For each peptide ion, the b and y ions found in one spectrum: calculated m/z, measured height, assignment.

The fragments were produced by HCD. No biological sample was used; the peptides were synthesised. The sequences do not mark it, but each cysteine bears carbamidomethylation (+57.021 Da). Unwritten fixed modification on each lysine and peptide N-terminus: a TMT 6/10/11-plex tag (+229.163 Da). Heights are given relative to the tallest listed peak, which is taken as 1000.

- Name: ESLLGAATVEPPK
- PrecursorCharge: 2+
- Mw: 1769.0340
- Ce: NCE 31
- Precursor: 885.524
mass  int  Ion
359.213  100  b1
376.276  200  y1
446.245  80  b2
473.328  90  y2
559.329  200  b3
570.381  1000  y3
672.413  260  b4
699.424  140  y4
729.434  120  b5
798.492  70  y5
800.472  130  b6
871.509  180  b7
899.540  120  y6
970.577  80  y7
972.556  140  b8
1071.625  90  b9
1098.636  120  y9
1200.667  390  b10
1211.720  50  y10

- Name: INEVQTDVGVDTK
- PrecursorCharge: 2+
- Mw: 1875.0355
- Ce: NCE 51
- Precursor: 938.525
mass  int  Ion
343.254  870  b1
376.276  260  y1
457.297  1000  b2
477.323  400  y2
586.340  910  b3
592.350  60  y3
685.408  160  b4
691.419  10  y4
748.440  30  y5
813.467  50  b5
847.509  10  y6
1029.541  40  b7

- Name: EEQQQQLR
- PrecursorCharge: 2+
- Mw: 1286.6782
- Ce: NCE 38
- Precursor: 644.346
mass  int  Ion
175.119  1000  y1
288.203  150  y2
359.213  420  b1
416.262  220  y3
488.255  640  b2
616.314  590  b3
672.379  160  y5
744.373  680  b4
800.437  460  y6
872.431  430  b5
929.480  330  y7
1000.490  540  b6

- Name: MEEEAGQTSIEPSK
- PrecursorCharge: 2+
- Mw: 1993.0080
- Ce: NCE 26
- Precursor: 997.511
mass  int  Ion
361.211  80  b1
376.276  120  y1
463.308  20  y2
490.253  130  b2
560.361  1000  y3
619.296  130  b3
689.403  300  y4
748.339  210  b4
802.487  80  y5
819.376  190  b5
876.397  80  b6
889.519  140  y6
990.567  150  y7
1004.456  180  b7
1105.503  120  b8
1118.625  40  y8
1175.647  160  y9
1192.535  90  b9
1246.684  120  y10
1305.619  150  b10
1375.727  70  y11
1434.662  480  b11
1504.769  50  y12
1618.747  30  b13
1633.812  30  y13

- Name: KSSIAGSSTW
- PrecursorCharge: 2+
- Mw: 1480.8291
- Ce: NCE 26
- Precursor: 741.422
mass  int  Ion
205.097  110  y1
306.145  150  y2
393.177  10  y3
473.310  180  b5^2
501.821  120  b6^2
537.230  20  y5
545.337  270  b7^2
587.428  50  b1
588.853  480  b8^2
608.267  50  y6
639.377  1000  b9^2
674.460  20  b2
721.352  10  y7
761.492  60  b3
874.576  110  b4
945.613  120  b5
1002.635  60  b6
1089.667  90  b7
1176.699  110  b8
1277.747  50  b9

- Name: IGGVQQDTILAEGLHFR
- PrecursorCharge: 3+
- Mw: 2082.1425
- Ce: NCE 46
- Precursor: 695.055
mass  int  Ion
175.119  230  y1
230.127  30  y3^2
322.187  140  y2
343.254  210  b1
400.276  160  b2
457.297  1000  b3
459.246  100  y3
556.366  900  b4
572.330  30  y4
629.352  270  y5
684.424  440  b5
758.394  110  y6
812.483  60  b6
829.432  220  y7
927.510  210  b7
942.516  190  y8
1028.557  60  b8
1055.600  40  y9
1156.647  20  y10

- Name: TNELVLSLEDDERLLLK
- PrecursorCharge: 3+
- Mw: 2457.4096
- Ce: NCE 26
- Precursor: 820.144
mass  int  Ion
331.218  40  b1
376.276  130  y1
436.318  150  y5^2
489.360  90  y2
500.839  1000  y6^2
558.353  290  y7^2
574.303  60  b3
602.444  40  y3
615.866  140  y8^2
687.387  40  b4
715.528  40  y4
736.930  30  y10^2
780.446  50  y11^2
786.456  110  b5
836.988  100  y12^2
872.452  70  b13^2
886.522  60  y13^2
899.540  60  b6
943.064  110  y14^2
985.536  50  b15^2
986.572  40  b7
1007.585  30  y15^2
1042.078  120  b16^2
1064.607  60  y16^2
1228.699  40  b9
1458.753  260  b11
1587.795  40  b12

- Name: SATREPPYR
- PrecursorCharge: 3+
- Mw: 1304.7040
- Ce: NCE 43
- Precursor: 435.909
mass  int  Ion
175.119  1000  y1
266.648  20  y4^2
317.202  150  b1
323.198  190  b4^2
338.182  80  y2
387.719  240  b5^2
388.239  210  b2
435.235  190  y3
436.245  180  b6^2
489.287  110  b3
532.288  370  y4
661.330  40  y5